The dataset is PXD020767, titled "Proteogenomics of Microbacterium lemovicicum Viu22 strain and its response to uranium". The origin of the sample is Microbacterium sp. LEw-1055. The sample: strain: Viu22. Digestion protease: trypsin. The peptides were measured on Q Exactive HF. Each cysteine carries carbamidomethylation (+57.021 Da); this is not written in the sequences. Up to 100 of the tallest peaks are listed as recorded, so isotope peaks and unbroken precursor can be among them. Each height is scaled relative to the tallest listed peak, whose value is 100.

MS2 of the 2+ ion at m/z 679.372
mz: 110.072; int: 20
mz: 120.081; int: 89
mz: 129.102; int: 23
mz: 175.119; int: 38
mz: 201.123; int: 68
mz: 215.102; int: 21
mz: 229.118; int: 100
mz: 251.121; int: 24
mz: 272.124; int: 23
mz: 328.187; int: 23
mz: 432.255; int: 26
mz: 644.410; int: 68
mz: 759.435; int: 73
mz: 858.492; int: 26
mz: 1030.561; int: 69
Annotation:
y1 175.119
y4 432.255
y6 644.410
y7 759.435
y8 858.492
y10 1030.561
b2 229.118
b3 328.187
a2 201.123
int DV 215.102
int DVG 272.124
Interpretation: LDVGDVDLVVASR, 99%
Chemical formula: C58H100N16O21; Calculated monoisotopic mass: 1356.7249 Da; Matched intensity: 77%; Cleavages seen: 7 of 12; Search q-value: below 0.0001; Precursor neutral mass: 1356.729 Da; Residues the ladder does not order: L1-D2, G4-D5, L8-V9, V10-S12